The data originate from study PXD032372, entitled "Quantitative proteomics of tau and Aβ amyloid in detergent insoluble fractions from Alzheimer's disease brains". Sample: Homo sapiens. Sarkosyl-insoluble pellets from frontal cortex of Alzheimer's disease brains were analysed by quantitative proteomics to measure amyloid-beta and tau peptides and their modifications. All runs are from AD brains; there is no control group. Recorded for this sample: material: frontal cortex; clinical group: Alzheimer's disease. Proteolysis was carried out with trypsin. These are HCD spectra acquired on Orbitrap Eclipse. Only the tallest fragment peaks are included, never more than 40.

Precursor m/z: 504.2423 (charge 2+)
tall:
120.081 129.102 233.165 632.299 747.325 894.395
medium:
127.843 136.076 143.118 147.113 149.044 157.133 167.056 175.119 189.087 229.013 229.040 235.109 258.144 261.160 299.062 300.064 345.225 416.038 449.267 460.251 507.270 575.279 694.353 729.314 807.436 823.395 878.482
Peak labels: 175.12 y1 +R, 345.23 y3 +AV, 460.25 y4 +D, 575.28 y5 +D, 632.30 y6 +G, 747.33 y7 +D, 894.40 y8 +F, 261.16 b2 +IF, 729.31 y7-H2O, 233.17 a2, 120.08 imm. F
Candidates:
* IFDGDDAVR [0.99]
Molecular formula: C43H66N12O16; Error: -1.9 ppm; Cleavages seen: 7 of 8; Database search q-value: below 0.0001; Protein's organism: Homo sapiens; Observed mass: 1006.470 Da; Residues the ladder does not order: A7-V8